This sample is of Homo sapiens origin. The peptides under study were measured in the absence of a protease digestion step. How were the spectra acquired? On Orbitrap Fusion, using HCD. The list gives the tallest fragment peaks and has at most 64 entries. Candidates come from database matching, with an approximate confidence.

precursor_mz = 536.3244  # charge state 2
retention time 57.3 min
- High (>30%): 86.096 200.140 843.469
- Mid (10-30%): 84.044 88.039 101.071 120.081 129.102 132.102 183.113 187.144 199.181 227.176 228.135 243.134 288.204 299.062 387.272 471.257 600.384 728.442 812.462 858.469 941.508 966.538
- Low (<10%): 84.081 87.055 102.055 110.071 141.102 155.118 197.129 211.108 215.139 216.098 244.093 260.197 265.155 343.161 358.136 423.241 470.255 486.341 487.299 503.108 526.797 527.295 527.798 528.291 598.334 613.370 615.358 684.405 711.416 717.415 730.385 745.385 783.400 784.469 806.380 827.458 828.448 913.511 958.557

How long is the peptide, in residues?
It has 9 residues.

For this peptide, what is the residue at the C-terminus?
Leucine or isoleucine, symbol L/I.

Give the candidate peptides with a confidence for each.
LIQDITQKL
Estimated probability: 99%

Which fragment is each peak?
132.102 is y1 | 260.197 is y2 | 717.415 is y6 | 423.241 is y7++ | 958.557 is y8 | 227.176 is b2 | 827.458 is y7-H2O | 828.448 is y7-NH3 | 199.181 is a2 | 84.044 is immonium Q-NH3 | 84.081 is immonium K-NH3 | 86.096 is immonium L/I | 88.039 is immonium D | 101.071 is immonium Q
Apparently also in the isolation window: TLLREAQEL (2+, m/z 536.80): 215.139 is b2 | 613.370 is b5 | 684.405 is b6 | 745.385 is y6 | 812.462 is b7 | 858.469 is y7 | 941.508 is b8